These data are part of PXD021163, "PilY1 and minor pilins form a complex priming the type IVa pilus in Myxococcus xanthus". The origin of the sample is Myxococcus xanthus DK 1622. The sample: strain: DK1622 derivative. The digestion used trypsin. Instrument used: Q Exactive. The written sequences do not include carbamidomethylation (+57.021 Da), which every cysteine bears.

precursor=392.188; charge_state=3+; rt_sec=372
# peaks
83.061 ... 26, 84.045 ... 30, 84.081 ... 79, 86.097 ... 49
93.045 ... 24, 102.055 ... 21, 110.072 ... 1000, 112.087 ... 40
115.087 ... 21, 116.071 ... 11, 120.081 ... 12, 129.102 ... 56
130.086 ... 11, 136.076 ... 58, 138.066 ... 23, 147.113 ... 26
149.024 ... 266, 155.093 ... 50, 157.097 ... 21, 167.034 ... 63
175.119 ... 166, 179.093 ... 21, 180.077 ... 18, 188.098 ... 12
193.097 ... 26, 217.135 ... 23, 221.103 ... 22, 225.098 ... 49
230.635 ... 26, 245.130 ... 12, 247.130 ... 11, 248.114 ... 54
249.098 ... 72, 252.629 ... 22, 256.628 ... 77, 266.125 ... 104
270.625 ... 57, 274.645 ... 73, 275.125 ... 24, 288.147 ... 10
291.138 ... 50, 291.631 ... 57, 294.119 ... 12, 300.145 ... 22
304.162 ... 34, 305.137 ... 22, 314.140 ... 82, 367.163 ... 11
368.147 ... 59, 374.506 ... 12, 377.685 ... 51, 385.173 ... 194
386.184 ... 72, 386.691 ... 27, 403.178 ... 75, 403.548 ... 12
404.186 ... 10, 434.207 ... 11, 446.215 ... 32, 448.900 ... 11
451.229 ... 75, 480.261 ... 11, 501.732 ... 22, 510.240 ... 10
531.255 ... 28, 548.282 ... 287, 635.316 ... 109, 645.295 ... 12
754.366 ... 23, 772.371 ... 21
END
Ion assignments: Imm-E-H2O 84.045 | Imm-E 102.055 | Imm-H 110.072 | Imm-R-NH3 112.087 | Imm-F 120.081 | y1 175.119 | int PF-CO 217.135 | int HS 225.098 | int PF 245.130 | int HH-CO 247.130 | b2-H2O 248.114 | b2-NH3 249.098 | b2 266.125 | b4^2+ 270.625 | y4^2+ 274.645 | int HH 275.125 | y2 304.162 | b5-H2O^2+ 305.137 | b5^2+ 314.140 | y6-H2O^2+ 377.685 | b3-H2O 385.173 | prec-H2O^3+ 386.184 | y6^2+ 386.691 | y3-NH3 434.207 | y7-H2O^2+ 446.215 | y3 451.229 | y8-H2O^2+ 510.240 | y4-NH3 531.255 | y4 548.282 | y5 635.316 | y6-H2O 754.366 | y6 772.371
Putative peptide: HQHHSPFER, near certain, 99%
Modifications: none; Formula: C51H71N19O14; Theoretical neutral mass: 1173.5428 Da; Matched intensity: 67%; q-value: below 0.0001; Residues whose order the peaks leave open: H1-Q2